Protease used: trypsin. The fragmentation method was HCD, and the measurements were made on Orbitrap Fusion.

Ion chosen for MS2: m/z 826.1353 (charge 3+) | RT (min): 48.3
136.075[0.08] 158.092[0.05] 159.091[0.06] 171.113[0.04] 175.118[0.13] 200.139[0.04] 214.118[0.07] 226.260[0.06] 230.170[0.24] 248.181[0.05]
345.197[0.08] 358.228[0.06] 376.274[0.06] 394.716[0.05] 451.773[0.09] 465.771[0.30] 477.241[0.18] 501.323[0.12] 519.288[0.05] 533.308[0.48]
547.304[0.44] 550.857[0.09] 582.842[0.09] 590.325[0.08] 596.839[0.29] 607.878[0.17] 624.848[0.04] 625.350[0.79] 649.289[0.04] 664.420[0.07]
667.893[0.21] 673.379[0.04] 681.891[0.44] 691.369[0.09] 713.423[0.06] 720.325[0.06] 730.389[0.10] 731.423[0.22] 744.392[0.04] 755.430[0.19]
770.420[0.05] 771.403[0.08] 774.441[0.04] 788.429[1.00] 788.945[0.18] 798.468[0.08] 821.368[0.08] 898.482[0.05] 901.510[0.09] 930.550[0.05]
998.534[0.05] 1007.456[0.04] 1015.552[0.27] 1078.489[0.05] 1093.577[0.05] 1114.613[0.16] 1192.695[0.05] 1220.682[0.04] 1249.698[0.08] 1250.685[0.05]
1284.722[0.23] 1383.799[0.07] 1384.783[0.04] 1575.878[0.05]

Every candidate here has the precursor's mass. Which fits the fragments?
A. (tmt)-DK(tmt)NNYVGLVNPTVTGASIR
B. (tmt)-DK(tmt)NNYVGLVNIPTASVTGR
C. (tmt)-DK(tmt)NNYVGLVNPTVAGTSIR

B
Ion types: b and y; matched: 17 for A, 21 for B and 18 for C.

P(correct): 0.99
Annotated peaks: imm Y at 136.075 | y1-17 at 158.092 | internal-GL at 171.113 | y1 at 175.118 | internal-VN at 214.118 | tag ion at 230.170 | b1 at 345.197 | y8^2 at 394.716 | b4^2 at 465.771 | y5 at 519.288 | b5^2 at 547.304 | y6 at 590.325 | b6^2 at 596.839 | b7^2 at 625.350 | b8-17^2 at 673.379 | b8^2 at 681.891 | y7 at 691.369 | b9^2 at 731.423 | y8-18 at 770.420 | y8-17 at 771.403 | y8 at 788.429 | y9 at 901.510 | b4 at 930.550 | y10-17 at 998.534 | y10 at 1015.552 | y11 at 1114.613 | b7 at 1249.698 | y13 at 1284.722 | y14 at 1383.799 | b10 at 1575.878